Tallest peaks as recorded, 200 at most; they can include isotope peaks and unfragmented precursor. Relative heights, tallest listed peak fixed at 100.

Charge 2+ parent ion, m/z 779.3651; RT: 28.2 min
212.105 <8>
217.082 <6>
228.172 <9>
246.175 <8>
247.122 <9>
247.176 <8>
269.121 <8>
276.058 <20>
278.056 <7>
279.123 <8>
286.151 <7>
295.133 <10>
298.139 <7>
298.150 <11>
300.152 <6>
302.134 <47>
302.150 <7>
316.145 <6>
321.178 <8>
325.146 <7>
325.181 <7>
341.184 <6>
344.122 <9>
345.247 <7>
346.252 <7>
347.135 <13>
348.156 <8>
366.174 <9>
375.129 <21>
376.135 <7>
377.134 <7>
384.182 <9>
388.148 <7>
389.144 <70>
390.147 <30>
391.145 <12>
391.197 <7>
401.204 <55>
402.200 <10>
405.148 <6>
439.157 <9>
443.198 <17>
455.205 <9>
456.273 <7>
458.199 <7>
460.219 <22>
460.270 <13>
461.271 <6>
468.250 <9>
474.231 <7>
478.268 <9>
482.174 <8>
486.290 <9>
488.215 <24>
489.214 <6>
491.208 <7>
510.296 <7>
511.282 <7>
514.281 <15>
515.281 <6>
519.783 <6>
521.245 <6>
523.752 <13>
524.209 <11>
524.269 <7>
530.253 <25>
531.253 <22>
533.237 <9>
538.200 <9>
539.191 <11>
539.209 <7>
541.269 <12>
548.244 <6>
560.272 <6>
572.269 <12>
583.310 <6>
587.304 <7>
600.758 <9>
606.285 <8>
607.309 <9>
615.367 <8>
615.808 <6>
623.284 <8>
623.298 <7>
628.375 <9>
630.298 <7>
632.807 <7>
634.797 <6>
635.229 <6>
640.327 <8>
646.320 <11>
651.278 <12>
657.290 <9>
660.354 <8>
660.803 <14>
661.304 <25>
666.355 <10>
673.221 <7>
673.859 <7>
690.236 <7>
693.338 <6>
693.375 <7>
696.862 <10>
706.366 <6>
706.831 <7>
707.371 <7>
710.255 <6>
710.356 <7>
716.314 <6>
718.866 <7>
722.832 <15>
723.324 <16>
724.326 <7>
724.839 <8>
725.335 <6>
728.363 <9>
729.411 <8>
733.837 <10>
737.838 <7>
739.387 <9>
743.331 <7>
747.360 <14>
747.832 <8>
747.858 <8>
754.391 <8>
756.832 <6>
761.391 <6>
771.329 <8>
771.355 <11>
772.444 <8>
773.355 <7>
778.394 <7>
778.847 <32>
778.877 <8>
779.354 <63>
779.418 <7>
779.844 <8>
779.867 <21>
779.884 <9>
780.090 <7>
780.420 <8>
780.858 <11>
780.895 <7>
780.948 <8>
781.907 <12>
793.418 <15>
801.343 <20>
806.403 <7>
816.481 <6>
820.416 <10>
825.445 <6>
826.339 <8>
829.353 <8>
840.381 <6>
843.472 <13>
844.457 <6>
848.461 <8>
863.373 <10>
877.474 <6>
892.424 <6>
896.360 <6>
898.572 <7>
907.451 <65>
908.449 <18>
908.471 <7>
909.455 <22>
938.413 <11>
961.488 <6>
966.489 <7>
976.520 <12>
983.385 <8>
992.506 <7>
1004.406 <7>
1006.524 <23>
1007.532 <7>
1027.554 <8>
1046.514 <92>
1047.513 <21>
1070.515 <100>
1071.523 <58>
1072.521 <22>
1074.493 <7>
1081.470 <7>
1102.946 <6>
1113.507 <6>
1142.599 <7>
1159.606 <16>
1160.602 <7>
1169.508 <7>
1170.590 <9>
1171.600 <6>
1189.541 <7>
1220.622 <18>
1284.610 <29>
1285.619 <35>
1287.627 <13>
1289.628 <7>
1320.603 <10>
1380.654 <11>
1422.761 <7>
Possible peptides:
#1 IC[+57.0215]DVYNSVM[+15.9949]DVVK	firm, 99%
Modified residues: carbamidomethylation on C2 and oxidation on M9; Theoretical neutral mass: 1556.7215 Da; Precursor error: -3.7 ppm; Intensity explained: 24%; Bond coverage: 7 of 12; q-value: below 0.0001
Peaks accounted for: y3 345.247; y4 460.270; y5 607.309; y8 907.451; y9 1070.515; y11 1284.610; b3 389.144; b4 488.215; b5 651.278; y2-H2O 228.172; y7-CH4SO 729.411; a4 460.219; a5 623.284; internal C[+57.0215]DV 375.129; internal C[+57.0215]DV 13C 376.135; b3 13C 390.147; y4 13C 461.271; b4 13C 489.214; y8 13C 908.449; y9 13C 1071.523; y9 13C2 1072.521; y11 13C 1285.619

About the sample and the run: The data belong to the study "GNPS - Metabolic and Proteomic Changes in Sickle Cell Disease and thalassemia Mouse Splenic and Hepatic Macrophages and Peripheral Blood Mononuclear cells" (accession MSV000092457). Species: Mus musculus. Sample details: material: spleen macrophages; health: beta-thalassemia; genotype: Hbbth3/+ (heterozygous beta1/beta2 globin deletion). Digestion protease: trypsin. MS instrument: timsTOF Pro 2.